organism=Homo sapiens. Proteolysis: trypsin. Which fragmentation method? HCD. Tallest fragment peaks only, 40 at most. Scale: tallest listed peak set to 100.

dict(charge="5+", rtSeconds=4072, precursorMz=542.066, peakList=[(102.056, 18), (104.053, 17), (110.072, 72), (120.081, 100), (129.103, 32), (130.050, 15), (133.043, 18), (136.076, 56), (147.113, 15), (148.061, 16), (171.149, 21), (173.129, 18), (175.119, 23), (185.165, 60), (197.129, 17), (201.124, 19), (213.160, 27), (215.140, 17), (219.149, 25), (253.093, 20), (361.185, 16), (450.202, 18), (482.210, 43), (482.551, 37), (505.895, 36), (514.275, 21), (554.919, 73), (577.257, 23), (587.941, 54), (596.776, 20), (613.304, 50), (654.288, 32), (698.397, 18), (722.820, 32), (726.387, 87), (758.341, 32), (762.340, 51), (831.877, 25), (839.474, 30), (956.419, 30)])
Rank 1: [Acetyl]-M[Oxidation]LMGLDLLVFAHDHVGHGQSEGER
Match probability: 50%
Other possibilities: [Acetyl]-MLM[Oxidation]GLDLLVFAHDHVGHGQSEGER (40%)
The site of the modification is ambiguous.
Protein match: Monoglyceride lipase (MGLL, Q99685)
Residues: 64-87
Measured neutral mass: 2705.294 Da
Marked peaks for the leading candidate: 120.08 is imm F, 554.92 is y15+++, 110.07 is imm H, 185.17 is internal-LV-CO, 587.94 is y16+++, 762.34 is y7+, 482.21 is y13+++, 505.90 is y14+++, 654.29 is y12++, 722.82 is y13++, 758.34 is y14++, 956.42 is y9+, 213.16 is internal-LV, 831.88 is y15++, 577.26 is y5+, 175.12 is y1+, 253.09 is internal-HD, 596.78 is y11++, 102.06 is imm E, 450.20 is y8++, 104.05 is imm M, 361.19 is y3+